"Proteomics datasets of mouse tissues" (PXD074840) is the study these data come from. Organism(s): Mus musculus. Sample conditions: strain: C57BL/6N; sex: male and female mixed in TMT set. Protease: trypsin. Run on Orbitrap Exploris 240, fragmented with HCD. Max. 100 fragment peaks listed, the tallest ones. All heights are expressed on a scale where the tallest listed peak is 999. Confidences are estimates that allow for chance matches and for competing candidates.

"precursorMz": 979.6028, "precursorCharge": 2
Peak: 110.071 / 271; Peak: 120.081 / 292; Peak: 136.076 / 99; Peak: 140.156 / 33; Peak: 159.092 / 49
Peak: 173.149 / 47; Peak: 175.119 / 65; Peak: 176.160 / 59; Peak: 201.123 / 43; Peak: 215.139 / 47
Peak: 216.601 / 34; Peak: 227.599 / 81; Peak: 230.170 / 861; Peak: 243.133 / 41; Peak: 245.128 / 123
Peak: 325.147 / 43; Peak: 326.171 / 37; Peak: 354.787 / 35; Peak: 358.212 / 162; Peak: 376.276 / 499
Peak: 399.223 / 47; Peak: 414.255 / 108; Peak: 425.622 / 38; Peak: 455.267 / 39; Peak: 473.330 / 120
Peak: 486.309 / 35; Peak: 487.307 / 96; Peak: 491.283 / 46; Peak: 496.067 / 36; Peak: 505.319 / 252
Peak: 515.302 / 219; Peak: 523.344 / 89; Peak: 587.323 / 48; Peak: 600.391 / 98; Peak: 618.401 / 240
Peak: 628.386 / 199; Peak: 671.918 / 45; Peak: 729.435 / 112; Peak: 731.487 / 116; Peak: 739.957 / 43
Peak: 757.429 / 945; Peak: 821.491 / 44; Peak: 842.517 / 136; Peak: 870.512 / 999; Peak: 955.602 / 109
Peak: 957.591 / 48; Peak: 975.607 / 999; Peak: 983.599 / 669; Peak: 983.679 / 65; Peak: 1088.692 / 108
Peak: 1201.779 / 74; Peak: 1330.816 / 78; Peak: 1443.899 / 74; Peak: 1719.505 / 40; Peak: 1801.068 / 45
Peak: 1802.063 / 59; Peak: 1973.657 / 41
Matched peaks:
376.28,y1
505.32,y2
618.40,y3
731.49,y4
975.61,y6
1088.69,y7
1201.78,y8
1330.82,y9
1443.90,y10
414.26,b2
515.30,b3
628.39,b4
757.43,b5
870.51,b6
983.60,b7
600.39,y3-H2O
957.59,y6-H2O
487.31,a3
729.44,a5
842.52,a6
955.60,a7
215.14,int(TI)
243.13,int(IE)
245.13,int(PF)
358.21,int(IPF)
120.08,imm(F)
230.17,cleaved tag
Putative peptide: [TMT6plex]-PSTIELIPFIIEK[TMT6plex] - 99%
Theoretical neutral mass: 1957.1905 Da | Explained intensity: 81% | Protein match: 2-hydroxyacyl-CoA lyase 1 (Hacl1, Q9QXE0) | Residues: 144-156 | Protein's organism: Mus musculus | Observed mass: 1957.191 Da | Residues the ladder does not order: P1-S2, P8-F9